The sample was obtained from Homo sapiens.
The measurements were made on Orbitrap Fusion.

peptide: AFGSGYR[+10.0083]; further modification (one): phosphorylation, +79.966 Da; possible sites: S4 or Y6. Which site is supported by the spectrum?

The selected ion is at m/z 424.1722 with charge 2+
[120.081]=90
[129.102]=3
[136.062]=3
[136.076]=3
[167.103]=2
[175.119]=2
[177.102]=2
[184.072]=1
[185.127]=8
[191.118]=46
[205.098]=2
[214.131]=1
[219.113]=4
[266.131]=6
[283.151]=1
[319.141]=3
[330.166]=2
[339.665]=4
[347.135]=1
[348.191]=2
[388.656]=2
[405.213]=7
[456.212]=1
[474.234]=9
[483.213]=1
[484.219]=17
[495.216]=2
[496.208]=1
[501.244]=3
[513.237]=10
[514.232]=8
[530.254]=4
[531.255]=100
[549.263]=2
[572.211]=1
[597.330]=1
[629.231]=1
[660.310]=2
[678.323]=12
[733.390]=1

Fits S4, not Y6: y2+ at 348.191 and y3+ at 405.213. Localized to S4: AFGS[+79.9663]GYR[+10.0083].

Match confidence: confident
Identified fragments:
imm. F 120.081
imm. Y 136.076
internal FG-CO 177.102
y1+ 185.127
a2+ 191.118
internal FG 205.098
b2+ 219.113
y5-H3PO4++ 266.131
y6-H3PO4++ 339.665
y2+ 348.191
y6++ 388.656
y3+ 405.213
y4-H3PO4+ 474.234
y5-H3PO4+ 531.255
y4+ 572.211
y5+ 629.231
y6-H3PO4+ 678.323